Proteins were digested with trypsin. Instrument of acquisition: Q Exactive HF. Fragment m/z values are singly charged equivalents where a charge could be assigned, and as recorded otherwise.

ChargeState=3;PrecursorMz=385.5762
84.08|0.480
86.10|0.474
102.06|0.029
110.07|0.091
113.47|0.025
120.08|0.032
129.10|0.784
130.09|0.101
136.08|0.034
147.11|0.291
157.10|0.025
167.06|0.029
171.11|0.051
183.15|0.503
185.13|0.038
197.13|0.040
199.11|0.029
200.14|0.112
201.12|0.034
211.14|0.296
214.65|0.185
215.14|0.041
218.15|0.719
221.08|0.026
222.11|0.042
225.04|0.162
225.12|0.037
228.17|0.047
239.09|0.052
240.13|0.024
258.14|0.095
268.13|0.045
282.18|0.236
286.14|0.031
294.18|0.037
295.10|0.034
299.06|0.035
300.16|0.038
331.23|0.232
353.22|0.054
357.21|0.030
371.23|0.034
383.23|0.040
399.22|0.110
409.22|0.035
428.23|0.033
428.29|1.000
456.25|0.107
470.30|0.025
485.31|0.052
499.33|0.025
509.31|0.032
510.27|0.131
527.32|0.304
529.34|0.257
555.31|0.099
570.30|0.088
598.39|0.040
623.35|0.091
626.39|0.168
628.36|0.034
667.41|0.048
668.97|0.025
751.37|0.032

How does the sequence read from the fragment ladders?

The precursor at m/z 385.5762, charge 3+, has a neutral mass of 1153.707 Da.

y series, C-terminal end first, starting from the mass of water plus a proton (19.018):
y1 147.11: +128.09 = K
y2 218.15: +71.04 = A
y3 331.23: +113.08 = L/I
y4 428.29: +97.06 = P
y5 529.34: +101.05 = T
Delta (MH+ - last y): 625.37 = an open gap

b series, N-terminal residue first, counted from a proton (1.007):
b2 228.17: +227.16 = a gap (could be K + V, in either order)
b3 357.21: +129.04 = E
b4 470.30: +113.09 = L/I
b5 527.32: +57.02 = G
b6 626.39: +99.07 = V

Partial sequence: [227.16]ELGVTPLAK. Read L as L or I.

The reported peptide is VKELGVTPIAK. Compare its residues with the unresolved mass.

Gap 227.16 -> VK (227.163)
Its calculated mass is 1153.707 Da, and the precursor gives 1153.707.

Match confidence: high
Fragment matches:
147.11,y1
218.15,y2
331.23,y3
428.29,y4
214.65,y4²⁺
529.34,y5
228.17,b2
357.21,b3
470.30,b4
527.32,b5
626.39,b6
129.10,y1-H2O
130.09,y1-NH3
200.14,y2-H2O
201.12,y2-NH3
667.41,y7-H2O
211.14,b2-NH3
509.31,b5-H2O
499.33,a5
598.39,a6
157.10,internal GV
171.11,internal LG
185.13,internal IA
199.11,internal TP
240.13,internal KE-H2O
258.14,internal KE
282.18,internal PIA
300.16,internal ELG
353.22,internal KEL-H2O
371.23,internal KEL
383.23,internal TPIA
399.22,internal ELGV
84.08,imm K-NH3
86.10,imm L/I
102.06,imm E